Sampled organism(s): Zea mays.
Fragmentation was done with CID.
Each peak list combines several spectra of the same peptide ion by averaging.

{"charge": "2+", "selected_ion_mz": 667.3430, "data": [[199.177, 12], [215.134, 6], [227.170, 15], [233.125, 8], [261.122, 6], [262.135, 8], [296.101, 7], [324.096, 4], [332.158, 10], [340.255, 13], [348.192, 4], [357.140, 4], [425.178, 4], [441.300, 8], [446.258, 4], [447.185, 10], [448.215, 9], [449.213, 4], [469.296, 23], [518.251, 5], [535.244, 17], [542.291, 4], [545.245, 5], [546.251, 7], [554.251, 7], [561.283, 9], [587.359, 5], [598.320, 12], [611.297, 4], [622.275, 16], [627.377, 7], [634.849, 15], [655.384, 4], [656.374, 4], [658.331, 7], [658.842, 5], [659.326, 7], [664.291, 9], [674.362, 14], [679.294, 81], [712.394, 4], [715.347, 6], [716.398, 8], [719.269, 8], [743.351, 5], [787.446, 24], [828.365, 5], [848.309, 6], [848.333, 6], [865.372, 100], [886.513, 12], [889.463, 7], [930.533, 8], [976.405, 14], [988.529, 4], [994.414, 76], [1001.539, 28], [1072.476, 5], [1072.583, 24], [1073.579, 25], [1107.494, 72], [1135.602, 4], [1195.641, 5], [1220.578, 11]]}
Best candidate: LLLEWGSSWDK
Conf.: 99%
Modifications: none; Molecular formula: C63H92N14O18; Bonds covered: 9 of 10
Peak assignments: 865.372 [y(7)], 679.294 [y(6)], 994.414 [y(8)], 1107.494 [y(9)], 469.296 [b(4)], 535.244 [y(4)], 622.275 [y(5)], 227.170 [b(2)], 976.405 [y(8)-H2O], 340.255 [b(3)], 199.177 [a(2)], 1220.578 [y(10)], 448.215 [y(3)], 262.135 [y(2)], 441.300 [a(4)], 554.251 [y(9)++], 658.331 [precursor-H2O++], 658.842 [precursor-H2O++ iso1], 545.245 [y(9)-H2O++], 542.291 [LLEW internal], 449.213 [y(3) iso1], 712.394 [b(6)]